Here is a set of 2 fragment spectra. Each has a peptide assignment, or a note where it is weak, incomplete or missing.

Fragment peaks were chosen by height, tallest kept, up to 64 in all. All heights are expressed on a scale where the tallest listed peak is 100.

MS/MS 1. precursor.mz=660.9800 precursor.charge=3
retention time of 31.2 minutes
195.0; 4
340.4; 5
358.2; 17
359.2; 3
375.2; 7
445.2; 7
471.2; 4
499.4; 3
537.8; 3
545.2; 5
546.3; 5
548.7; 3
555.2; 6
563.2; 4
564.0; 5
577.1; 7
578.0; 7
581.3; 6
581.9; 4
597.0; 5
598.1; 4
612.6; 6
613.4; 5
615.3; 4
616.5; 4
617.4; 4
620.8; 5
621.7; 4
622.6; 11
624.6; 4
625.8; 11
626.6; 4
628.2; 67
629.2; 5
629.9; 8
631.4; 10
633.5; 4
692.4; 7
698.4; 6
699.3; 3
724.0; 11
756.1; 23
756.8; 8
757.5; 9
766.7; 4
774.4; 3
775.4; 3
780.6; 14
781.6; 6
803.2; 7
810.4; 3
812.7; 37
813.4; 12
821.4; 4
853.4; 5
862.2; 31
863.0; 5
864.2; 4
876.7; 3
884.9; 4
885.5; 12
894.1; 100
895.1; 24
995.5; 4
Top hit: GHYLNATAGTC(+57.02)E(+14.02)EM(+15.99)IKR
P(correct): 40%
Other contenders: GHYLNATAGTC(+57.02)E(+14.02)EM(+15.99)LKR (40%); GHYLNATAGTC(+57.02)EE(+14.02)M(+15.99)IKR (5%)
Fragment matches for the leading candidate: y5 = 692.4; y7 = 995.5; y13 2+ = 756.1; y14 2+ = 812.7; y15 2+ = 894.1; b3 = 358.2; b4 = 471.2; b7 = 757.5; b9 = 885.5; b3 isotope = 359.2

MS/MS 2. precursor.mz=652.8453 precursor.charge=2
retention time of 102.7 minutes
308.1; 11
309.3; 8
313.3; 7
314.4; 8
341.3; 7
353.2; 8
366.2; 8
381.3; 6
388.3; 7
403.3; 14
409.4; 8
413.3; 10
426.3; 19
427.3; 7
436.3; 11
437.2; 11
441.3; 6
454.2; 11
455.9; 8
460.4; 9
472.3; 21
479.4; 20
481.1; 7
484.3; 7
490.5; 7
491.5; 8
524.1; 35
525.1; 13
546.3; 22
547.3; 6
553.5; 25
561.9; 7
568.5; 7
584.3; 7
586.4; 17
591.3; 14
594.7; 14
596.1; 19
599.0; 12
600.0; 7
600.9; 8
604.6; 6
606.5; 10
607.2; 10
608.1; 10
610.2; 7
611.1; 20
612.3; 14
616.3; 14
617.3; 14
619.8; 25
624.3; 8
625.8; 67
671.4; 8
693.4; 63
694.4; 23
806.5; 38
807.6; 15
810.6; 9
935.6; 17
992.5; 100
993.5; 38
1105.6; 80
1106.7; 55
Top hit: AQLGEIFE(+14.02)LDR
P(correct): 85%
Other contenders: none in contention
Theoretical neutral mass: 1303.6772 Da
Protein: Photosystem II CP47 reaction center protein (psbB, P56777)
Fragment matches: y3 = 403.3; y4 = 546.3; y5 = 693.4; y6 = 806.5; y7 = 935.6; y8 = 992.5; y9 = 1105.6; y9 2+ = 553.5; b3 = 313.3; b4-NH3 = 353.2; a6 = 584.3; y4 isotope = 547.3; y5 isotope = 694.4; y6 isotope = 807.6; y8 isotope = 993.5; y9 isotope = 1106.7

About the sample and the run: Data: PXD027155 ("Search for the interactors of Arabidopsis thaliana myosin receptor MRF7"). Sample from Arabidopsis thaliana. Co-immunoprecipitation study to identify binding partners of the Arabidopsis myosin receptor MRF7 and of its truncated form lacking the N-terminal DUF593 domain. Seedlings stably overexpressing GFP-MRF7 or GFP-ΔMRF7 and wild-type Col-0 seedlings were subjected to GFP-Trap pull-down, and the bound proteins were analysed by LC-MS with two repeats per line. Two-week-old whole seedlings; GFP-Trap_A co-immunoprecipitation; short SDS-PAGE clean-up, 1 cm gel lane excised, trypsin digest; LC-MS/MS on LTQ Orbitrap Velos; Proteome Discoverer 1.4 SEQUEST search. Experimental condition: strain: Col-0; material: whole seedlings; genotype: overexpression of GFP-MRF7; treatment: GFP-Trap pull-down; time: 2 weeks; medium: half-strength MS agar; extract: GFP-Trap co-immunoprecipitate, in-gel trypsin digest. Proteolysis was carried out with trypsin. MS/MS on LTQ Orbitrap Velos, fragmentation by CID. Fragment tolerance: 0.5 m/z.